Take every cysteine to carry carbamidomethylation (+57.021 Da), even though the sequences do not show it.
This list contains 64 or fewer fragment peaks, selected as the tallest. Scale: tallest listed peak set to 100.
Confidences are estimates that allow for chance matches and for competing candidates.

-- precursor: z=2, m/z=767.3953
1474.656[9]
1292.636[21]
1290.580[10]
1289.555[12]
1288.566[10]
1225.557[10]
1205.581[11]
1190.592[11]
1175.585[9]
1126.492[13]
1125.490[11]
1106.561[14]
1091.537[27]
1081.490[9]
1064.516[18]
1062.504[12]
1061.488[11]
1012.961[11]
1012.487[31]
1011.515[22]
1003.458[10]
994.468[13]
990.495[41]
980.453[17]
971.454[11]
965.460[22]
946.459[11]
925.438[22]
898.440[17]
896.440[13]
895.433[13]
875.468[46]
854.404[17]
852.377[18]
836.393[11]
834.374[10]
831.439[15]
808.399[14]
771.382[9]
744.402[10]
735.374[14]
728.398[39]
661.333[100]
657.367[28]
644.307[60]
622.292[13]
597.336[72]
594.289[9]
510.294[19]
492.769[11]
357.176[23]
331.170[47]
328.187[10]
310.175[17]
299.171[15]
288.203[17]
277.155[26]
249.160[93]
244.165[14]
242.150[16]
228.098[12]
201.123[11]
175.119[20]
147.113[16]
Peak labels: 147.113 is y1 +K | 852.377 is y7 | 965.460 is y8 +L | 1292.636 is y11 +DLV | 242.150 is b2 +LQ | 357.176 is b3 +D
Possible peptides:
1. LQDLVLSELDTCK | probable
Mods: only the fixed ones
Formula: C65H112N16O24S
Explained intensity: 9%
Bonds covered: 5 of 12
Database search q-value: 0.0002
Source protein: EMILIN-2 (EMILIN2, A0A3Q1LL18)
Taxon: Bos taurus
Observed mass: 1532.776 Da
Residues the ladder does not order: L1-Q2, L4-V5, S7-C12
Looks chimeric with: YLEQVHQLYDDSFPM[Oxidation]EIR/3 at m/z 767.03, with 175.119 is y1 | 277.155 is b2 | 288.203 is y2 | 661.333 is y5 | 808.399 is y6 | 895.433 is y7 | 898.440 is b7 | 1125.490 is y9

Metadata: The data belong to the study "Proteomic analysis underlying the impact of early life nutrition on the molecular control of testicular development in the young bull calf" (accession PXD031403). Derived from Bos taurus. Recorded for this sample: material: testes parenchyma. Cleavage enzyme: trypsin. Instrument used: Q Exactive. Fragmentation used: HCD.